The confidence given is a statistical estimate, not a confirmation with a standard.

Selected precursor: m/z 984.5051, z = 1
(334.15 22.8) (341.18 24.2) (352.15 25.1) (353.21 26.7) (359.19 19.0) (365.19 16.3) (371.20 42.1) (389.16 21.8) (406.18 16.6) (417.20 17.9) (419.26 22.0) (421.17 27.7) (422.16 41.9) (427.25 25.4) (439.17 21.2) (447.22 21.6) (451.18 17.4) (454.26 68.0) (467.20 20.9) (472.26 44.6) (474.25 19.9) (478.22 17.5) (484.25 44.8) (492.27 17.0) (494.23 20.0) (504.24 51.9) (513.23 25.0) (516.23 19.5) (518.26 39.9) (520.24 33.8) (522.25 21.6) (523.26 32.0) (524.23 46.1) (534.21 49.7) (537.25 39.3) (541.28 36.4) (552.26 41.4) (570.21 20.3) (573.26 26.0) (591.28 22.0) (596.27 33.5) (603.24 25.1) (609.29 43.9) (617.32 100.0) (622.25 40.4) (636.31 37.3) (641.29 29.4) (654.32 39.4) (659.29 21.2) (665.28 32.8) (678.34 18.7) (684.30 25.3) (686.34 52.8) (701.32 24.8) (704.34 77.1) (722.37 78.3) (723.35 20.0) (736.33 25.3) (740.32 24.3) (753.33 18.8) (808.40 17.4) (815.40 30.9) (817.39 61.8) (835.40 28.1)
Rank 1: VAISTYSML [fairly high, 90%]
Modified residues: none | Elemental formula: C44H73N9O14S | Calculated monoisotopic mass: 983.4998 Da | Share of listed intensity explained: 26% | Backbone bonds with an ion: 3 of 8 | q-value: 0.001 | Source protein: General transcription and DNA repair factor IIH helicase/translocase subunit XPB (ERCC3, P19447) | Taxon: Homo sapiens | Neutral mass: 983.498 Da
Ions assigned: 352.15 [internal-STY], 353.21 [b4-H2O], 454.26 [b5-H2O], 472.26 [b5], 513.23 [y4], 596.27 [y5-H2O], 617.32 [b6-H2O], 701.32 [y6], 704.34 [b7-H2O], 722.37 [b7], 835.40 [b8-H2O]

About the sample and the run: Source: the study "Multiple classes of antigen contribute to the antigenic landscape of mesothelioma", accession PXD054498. Sampled organism(s): Homo sapiens. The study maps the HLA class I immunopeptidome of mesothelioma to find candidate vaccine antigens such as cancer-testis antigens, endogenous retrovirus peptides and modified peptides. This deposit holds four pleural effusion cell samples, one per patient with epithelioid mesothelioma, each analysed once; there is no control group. Recorded for this sample: material: pleural effusion cells; clinical group: epithelioid malignant pleural mesothelioma; extract: HLA class I peptides (W6/32 immunoprecipitation). Note that the peptides were measured with no protease digestion. Instrument: Bruker Daltonics timsTOF series.